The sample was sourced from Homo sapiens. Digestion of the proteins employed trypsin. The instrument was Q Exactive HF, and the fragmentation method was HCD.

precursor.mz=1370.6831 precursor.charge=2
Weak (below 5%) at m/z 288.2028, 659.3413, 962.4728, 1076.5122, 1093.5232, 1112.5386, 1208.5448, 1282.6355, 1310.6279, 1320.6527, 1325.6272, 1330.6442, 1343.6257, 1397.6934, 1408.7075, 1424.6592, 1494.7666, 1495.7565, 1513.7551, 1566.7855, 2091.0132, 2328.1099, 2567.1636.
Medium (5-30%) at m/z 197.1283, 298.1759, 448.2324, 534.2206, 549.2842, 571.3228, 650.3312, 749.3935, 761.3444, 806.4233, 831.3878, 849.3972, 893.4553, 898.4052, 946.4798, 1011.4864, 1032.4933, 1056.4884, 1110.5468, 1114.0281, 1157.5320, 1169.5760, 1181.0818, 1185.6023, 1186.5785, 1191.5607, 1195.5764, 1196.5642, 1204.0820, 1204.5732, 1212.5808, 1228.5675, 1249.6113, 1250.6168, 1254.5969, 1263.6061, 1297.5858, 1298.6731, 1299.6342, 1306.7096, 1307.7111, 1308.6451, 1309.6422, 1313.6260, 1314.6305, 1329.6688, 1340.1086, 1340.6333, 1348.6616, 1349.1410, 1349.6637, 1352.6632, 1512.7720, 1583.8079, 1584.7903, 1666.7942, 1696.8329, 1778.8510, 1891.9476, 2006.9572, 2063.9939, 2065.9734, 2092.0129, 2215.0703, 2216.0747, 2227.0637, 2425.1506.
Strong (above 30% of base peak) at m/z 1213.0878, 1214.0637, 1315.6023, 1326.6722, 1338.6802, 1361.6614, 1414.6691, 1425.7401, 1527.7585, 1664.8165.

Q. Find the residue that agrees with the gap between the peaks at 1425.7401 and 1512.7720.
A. That is a gap of 87.0319, so it matches serine (S) (residue mass 87.0320).

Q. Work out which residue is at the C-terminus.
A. Residue: arginine (R).

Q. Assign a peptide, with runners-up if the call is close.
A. LTTPTYGDLNHLVSATM(+31.99)SGVTTC(+57.02)LR
Estimated confidence: good, 90%

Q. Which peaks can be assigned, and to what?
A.
ion	m/z
y2	288.2028
y3	448.2324
y4	549.2842
y5	650.3312
y6	749.3935
y7	806.4233
y8	893.4553
y9	1056.4884
y10	1157.5320
y11	1228.5675
y12	1315.6023
y13	1414.6691
y14	1527.7585
y15	1664.8165
y16	1778.8510
y17	1891.9476
y17++	946.4798
y18	2006.9572
y19	2063.9939
y19++	1032.4933
y20	2227.0637
y20++	1114.0281
y21	2328.1099
y22	2425.1506
y22++	1213.0878
y23++	1263.6061
b8	849.3972
b9	962.4728
b10	1076.5122
b12	1326.6722
b13	1425.7401
b14	1512.7720
b15	1583.8079
b20	2091.0132
y12-H2O	1297.5858
y22-H2O++	1204.0820
y22-NH3++	1204.5732
y23-H2O++	1254.5969
b2-H2O	197.1283
b3-H2O	298.1759
b6-H2O	659.3413
b8-H2O	831.3878
b11-H2O	1195.5764
b11-NH3	1196.5642
b12-H2O	1308.6451
b12-NH3	1309.6422
b13-NH3	1408.7075
b14-H2O	1494.7666
b14-NH3	1495.7565
b15-NH3	1566.7855
a12	1298.6731
precursor-H2O++	1361.6614
internal PTYGD	534.2206
b20 iso1	2092.0129

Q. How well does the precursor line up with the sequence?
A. Theoretical m/z = 1370.6677, thus error = +11.3 ppm.

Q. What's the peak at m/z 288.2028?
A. That's y2 at m/z 288.2028, in other words the last 2 residues (LR), charge 1+.

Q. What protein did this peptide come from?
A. Tubulin beta-4A chain (TUBB4A, P04350), residues 217 to 241; the same sequence is also encoded elsewhere (other genes: 4).

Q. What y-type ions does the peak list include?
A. y2, y3, y4, y5, y6, y7, y8, y9, y10, y11, y12, y13, y14, y15, y16, y17, y18, y19, y20, y21, y22 and y23.